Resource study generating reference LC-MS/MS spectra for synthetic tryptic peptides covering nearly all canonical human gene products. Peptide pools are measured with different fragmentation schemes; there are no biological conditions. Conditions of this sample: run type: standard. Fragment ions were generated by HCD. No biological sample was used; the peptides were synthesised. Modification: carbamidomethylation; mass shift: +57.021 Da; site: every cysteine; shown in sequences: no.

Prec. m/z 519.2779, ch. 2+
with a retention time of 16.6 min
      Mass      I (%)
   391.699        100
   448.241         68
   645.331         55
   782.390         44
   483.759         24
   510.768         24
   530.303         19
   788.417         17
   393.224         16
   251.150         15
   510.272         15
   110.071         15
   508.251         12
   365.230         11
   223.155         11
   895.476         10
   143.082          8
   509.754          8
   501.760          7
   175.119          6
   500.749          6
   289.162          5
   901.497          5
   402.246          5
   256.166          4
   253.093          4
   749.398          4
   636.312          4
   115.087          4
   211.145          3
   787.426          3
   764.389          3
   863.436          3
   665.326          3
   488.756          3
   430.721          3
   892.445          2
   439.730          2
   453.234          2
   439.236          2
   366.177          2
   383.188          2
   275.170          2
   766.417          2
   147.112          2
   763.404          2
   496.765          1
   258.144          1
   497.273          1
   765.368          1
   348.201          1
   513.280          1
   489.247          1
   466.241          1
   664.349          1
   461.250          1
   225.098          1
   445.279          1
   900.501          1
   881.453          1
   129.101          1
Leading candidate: AALHDQLNR
Reliability: 99%
Observed mass: 1036.541 Da
Stretches of unproven order: none
Fragment assignments: y6++ = 391.70 | y7++ = 448.24 | y5 = 645.33 | y6 = 782.39 | y8++ = 483.76 | p-NH3++ = 510.77 | y4 = 530.30 | b4 = 393.22 | internal LH = 251.15 | p-H2O++ = 510.27 | immonium H = 110.07 | b5 = 508.25 | a4 = 365.23 | internal LH-CO = 223.16 | y7 = 895.48 | b2 = 143.08 | y1 = 175.12 | y2 = 289.16 | y3 = 402.25 | b3 = 256.17 | internal HD = 253.09 | b7 = 749.40 | b6 = 636.31 | a2 = 115.09 | b8 = 863.44 | y7-NH3++ = 439.73 | y7-H2O++ = 439.24 | internal LHD = 366.18 | y6-NH3++ = 383.19 | y6-NH3 = 765.37 | y4-NH3 = 513.28 | internal HD-CO = 225.10